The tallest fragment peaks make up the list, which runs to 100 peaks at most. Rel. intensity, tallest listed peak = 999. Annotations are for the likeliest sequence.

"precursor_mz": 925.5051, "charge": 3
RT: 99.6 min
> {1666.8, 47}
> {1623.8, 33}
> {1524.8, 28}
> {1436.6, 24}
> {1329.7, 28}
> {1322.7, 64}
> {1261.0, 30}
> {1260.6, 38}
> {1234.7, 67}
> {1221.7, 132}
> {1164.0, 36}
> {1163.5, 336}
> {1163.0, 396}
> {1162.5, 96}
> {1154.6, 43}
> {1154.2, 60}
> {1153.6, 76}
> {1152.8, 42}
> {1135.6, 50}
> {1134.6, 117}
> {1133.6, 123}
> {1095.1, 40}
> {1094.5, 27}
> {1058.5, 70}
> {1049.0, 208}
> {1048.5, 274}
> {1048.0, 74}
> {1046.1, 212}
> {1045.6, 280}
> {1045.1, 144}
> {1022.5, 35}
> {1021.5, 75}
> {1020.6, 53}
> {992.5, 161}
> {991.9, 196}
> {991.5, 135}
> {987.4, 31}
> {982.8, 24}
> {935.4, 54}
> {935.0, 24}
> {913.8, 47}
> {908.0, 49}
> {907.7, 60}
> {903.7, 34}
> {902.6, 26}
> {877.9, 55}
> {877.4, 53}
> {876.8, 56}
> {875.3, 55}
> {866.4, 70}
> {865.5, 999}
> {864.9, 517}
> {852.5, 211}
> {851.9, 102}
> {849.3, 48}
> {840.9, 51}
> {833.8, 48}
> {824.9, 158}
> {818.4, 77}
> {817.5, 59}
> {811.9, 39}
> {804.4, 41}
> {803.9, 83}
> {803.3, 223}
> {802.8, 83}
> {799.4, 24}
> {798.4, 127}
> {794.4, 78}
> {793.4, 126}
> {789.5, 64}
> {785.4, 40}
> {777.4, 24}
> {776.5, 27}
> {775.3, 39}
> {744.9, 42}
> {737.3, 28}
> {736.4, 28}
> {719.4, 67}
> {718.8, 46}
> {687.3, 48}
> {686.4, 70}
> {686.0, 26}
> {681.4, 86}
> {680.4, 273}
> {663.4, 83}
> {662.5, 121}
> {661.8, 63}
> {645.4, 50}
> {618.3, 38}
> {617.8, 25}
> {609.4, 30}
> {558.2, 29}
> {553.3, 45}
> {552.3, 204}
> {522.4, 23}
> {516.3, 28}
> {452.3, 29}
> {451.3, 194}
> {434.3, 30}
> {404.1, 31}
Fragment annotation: b19++ 1163.0, b17++ 1048.5, y3 680.4, y2 552.3, b16++ 991.9, y1 451.3, a7 992.5, y4 793.4, b8 1133.6, y3-H2O 662.5, y3 13C 681.4, y4 13C 794.4, b5 818.4, y6 1021.5, b4 719.4, b7 1020.6, y2 13C 553.3, b13++ 811.9, y6 13C 1022.5, y12-H2O 1623.8, y1 13C 452.3, b15++ 935.0
Best match: (tmtpro)-ELGDVTTLTDSSVMDLIQTK(tmtpro)
How sure: 0.99
Runners-up: -
Chemical formula: C107[13C]14H206N24[15N]4O42S; Calculated monoisotopic mass: 2773.4916 Da; Intensity explained: 28%; Bonds covered: 11 of 19; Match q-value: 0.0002; Taxon: Streptomyces formicae; Precursor neutral mass: 2773.493 Da; Residues the ladder does not order: E1-D4, T9-V13

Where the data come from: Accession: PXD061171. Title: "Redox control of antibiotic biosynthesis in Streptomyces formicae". Species of origin: Streptomyces formicae. Recorded for this sample: material: whole-cell biomass; medium: SFM agar; time: 5 days growth. Protease used: trypsin. Instrument: Orbitrap Eclipse; fragmentation: CID. Fragment m/z values are accurate only to about 0.5.